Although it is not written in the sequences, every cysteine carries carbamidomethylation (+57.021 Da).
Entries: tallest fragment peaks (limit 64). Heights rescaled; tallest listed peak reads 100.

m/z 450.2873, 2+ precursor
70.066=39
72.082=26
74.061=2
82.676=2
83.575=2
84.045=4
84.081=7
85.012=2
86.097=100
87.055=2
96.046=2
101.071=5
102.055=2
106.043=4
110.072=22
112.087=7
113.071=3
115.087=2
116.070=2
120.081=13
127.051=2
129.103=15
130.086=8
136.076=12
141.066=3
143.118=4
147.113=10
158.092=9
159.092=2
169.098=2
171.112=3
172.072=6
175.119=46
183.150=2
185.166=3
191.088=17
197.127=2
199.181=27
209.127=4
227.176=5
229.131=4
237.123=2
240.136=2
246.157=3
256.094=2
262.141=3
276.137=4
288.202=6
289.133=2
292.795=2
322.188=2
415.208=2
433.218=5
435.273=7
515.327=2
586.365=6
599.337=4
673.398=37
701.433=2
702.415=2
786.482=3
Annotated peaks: 86.097 is imm(L/I), 175.119 is y1, 673.398 is y6, 199.181 is a2, 72.082 is imm(V), 158.092 is y1-NH3, 112.087 is imm(R-NH3), 288.202 is y2, 586.365 is y5, 227.176 is b2, 101.071 is imm(Q), 84.045 is imm(Q-NH3), 786.482 is y7, 515.327 is y4
Ranking:
1. LISAQVLR, very strong, 99%
Modifications: none | Share of listed intensity explained: 53% | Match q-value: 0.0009 | Protein match: Vibriobactin utilization protein ViuB (viuB3, A0ABY3Z9S7) | Protein positions: 13-20 | Protein's organism: Streptomyces rimosus | Order not fixed by the main ion series: Q5-V6

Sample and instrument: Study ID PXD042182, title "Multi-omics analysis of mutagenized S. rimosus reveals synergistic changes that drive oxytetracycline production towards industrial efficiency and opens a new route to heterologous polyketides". Source organism: Streptomyces rimosus subsp. rimosus. Sample conditions: material: cells. The proteins underwent trypsin digestion. Acquired on Q Exactive HF. Multiply charged fragments may be listed at their singly charged m/z, since the data were charge-deconvoluted.